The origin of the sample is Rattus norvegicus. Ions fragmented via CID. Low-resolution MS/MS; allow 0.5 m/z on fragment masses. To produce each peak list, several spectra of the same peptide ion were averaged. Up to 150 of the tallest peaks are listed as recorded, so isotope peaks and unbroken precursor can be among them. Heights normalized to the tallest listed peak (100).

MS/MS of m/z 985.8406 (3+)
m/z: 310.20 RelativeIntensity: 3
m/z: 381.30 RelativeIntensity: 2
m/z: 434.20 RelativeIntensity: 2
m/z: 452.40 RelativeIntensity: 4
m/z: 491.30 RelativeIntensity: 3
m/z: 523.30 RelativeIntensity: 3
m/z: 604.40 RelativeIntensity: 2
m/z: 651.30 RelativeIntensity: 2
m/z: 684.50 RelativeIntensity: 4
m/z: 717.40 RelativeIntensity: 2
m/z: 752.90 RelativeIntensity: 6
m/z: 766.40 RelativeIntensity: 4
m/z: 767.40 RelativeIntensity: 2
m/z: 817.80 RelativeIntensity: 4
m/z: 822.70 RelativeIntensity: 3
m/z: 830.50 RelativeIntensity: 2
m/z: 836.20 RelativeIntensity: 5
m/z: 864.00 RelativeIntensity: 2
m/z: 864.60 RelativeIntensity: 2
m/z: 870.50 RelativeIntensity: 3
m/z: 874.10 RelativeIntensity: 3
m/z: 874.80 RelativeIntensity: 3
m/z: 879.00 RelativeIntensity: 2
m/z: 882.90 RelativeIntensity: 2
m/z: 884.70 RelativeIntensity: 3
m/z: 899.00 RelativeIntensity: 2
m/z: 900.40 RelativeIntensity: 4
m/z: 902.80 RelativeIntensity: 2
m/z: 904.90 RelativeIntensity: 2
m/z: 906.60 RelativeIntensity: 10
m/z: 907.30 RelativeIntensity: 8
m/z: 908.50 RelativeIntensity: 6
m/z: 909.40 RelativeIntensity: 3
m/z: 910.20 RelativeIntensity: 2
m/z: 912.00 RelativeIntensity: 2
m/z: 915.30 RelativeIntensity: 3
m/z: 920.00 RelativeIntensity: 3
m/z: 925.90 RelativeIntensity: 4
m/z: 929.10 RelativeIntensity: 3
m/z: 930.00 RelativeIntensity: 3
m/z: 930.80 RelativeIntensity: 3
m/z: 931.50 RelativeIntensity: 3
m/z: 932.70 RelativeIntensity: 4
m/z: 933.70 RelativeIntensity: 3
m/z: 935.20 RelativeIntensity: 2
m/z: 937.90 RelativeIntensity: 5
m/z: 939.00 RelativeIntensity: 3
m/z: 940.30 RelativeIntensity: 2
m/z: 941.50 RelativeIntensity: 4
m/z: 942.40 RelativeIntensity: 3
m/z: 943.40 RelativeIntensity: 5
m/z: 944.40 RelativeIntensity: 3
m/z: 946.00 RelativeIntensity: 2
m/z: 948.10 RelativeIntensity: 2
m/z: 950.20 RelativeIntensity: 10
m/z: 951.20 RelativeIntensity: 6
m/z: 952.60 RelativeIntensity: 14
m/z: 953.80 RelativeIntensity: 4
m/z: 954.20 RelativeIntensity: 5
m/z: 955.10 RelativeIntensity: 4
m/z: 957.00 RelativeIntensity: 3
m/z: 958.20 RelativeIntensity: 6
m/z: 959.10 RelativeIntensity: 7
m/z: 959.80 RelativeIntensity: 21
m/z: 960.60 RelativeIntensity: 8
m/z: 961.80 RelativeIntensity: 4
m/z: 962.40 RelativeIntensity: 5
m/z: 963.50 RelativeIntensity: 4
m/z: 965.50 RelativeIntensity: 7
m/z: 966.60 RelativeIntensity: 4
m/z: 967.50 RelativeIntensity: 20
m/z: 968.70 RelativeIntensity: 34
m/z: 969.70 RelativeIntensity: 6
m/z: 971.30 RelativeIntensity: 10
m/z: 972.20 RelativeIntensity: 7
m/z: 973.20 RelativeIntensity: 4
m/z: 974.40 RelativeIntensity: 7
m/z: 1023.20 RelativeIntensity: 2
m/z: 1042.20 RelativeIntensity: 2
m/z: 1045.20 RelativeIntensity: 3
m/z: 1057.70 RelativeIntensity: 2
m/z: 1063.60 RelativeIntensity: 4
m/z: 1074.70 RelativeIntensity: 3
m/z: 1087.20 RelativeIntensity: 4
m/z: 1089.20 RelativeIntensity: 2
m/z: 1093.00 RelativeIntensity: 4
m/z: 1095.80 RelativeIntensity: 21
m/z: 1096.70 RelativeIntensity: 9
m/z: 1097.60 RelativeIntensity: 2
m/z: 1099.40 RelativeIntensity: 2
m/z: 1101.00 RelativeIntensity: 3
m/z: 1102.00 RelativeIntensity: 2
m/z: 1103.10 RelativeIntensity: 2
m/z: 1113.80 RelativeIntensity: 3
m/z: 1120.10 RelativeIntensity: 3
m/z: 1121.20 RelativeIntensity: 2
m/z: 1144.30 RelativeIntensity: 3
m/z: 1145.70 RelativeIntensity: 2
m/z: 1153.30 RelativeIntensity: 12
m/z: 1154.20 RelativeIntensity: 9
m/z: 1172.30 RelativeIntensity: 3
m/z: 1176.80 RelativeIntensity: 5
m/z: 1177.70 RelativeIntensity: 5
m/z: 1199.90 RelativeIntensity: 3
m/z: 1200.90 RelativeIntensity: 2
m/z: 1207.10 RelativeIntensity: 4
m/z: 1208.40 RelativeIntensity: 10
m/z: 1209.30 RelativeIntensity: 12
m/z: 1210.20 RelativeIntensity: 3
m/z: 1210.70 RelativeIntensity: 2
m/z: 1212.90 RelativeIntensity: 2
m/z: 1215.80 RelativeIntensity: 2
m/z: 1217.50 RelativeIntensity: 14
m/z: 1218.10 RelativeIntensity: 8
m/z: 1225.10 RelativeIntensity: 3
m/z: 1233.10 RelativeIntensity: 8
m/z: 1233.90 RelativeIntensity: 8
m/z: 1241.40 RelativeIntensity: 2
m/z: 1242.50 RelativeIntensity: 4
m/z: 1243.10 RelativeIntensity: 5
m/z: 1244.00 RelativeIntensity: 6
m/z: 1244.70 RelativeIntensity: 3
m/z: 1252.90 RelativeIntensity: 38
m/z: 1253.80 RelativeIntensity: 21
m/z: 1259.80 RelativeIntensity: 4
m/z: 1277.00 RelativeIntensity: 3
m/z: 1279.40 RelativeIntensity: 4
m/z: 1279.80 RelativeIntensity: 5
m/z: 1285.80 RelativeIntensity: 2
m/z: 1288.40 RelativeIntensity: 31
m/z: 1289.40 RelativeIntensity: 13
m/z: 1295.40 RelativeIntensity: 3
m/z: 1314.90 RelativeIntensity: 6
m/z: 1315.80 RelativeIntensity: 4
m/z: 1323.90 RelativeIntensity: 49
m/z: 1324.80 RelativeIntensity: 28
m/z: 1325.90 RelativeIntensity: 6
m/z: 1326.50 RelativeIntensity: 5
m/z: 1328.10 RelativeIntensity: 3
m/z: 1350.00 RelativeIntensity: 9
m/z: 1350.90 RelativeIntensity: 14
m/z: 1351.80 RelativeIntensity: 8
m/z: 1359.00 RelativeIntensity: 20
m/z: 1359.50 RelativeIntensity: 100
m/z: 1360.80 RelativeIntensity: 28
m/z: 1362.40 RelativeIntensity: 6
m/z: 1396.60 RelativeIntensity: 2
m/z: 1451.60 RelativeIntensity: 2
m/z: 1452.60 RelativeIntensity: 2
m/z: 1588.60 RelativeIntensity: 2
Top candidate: THAAAAQDTLTQLEHHRDELLLWASK 99%
Mods: none | Chemical formula: C129H203N39O41
Assignments: 491.30 y4, 604.40 y5, 959.80 y8, 1074.70 y9, 1095.80 y18 2+, 1153.30 y19 2+, 1217.50 y20 2+, 1252.90 y21 2+, 1288.40 y22 2+, 1323.90 y23 2+, 1359.50 y24 2+, 906.60 y24 3+, 310.20 b3, 381.30 b4, 523.30 b6, 766.40 b8, 1451.60 b14, 1233.10 b22 2+, 1208.40 y20-H2O 2+, 952.60 y25 3+ or a10, 767.40 b8 M+1, 1452.60 b14 M+1